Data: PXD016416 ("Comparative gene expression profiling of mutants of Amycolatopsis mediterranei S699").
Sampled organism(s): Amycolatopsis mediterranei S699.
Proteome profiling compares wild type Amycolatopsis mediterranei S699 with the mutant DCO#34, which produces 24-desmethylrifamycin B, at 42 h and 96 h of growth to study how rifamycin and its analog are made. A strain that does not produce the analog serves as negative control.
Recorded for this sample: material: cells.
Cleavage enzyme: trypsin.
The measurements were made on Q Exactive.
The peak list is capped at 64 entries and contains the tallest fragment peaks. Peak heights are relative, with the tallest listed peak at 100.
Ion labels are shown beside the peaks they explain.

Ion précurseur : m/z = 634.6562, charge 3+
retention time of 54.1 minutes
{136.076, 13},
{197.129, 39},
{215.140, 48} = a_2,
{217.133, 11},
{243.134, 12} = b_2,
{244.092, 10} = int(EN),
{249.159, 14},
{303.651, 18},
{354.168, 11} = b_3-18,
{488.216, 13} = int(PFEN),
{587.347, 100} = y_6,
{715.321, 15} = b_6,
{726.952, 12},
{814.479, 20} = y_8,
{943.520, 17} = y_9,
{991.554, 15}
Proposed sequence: EIELDDPFENLGAQLAK (confidence 0.90)
Mods: none | Molecular formula: C84H132N20O30 | Monoisotopic mass: 1900.9418 Da | Mass error: +2.6 ppm | Share of listed intensity explained: 67% | Bond coverage: 5 of 16 | Organism: Amycolatopsis mediterranei | Measured neutral mass: 1900.947 Da | Order not shown by the fragments: E1-I2, E3-D6, P7-F8, N10-L11, G12-K17